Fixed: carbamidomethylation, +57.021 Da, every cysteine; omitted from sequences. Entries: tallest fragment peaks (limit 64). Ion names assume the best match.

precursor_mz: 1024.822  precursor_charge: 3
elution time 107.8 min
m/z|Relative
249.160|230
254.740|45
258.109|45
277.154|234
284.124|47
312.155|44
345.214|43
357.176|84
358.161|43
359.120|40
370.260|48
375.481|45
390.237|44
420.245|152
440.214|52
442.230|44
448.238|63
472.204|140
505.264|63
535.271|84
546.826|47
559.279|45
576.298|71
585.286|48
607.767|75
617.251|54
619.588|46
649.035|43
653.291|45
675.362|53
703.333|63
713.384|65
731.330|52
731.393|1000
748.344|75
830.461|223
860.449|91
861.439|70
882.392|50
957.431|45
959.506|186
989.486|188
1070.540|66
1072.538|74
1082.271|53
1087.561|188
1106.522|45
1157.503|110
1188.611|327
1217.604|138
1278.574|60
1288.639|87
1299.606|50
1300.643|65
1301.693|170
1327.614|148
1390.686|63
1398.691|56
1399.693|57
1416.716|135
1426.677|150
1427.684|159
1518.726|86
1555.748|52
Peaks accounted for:
y(4)	448.24
y(5) +Q	576.30
y(6) +V	675.36
y(8) +QG	860.45
y(9) +E	989.49
y(11) +EV	1217.60
y(12) +A	1288.64
y(14) +ET	1518.73
b(8)	957.43
b(10) +AE	1157.50
b(11) 2+ +G	607.77
b(12) +L	1327.61
b(13) +V	1426.68
y(5)-NH3	559.28
y(10)-H2O	1070.54
a(13)	1398.69
int AEG	258.11
int VQE	357.18
int EVE	358.16
a(13) isotope	1399.69
b(13) isotope	1427.68
Rank 1: VAEEDERQAEGLVQETAEVEQGVQETAK (confidence 0.90)
Mods: none
Intensity explained: 28%
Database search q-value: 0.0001
Organism: Sparus aurata
Stretches of unproven order: V1-Q8, A9-E10, E15-T16, E18-V19, Q21-G22, E25-K28

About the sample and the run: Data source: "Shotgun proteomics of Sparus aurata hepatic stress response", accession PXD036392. The sample was taken from Sparus aurata. For digestion, trypsin was used. Acquisition was done on Q Exactive.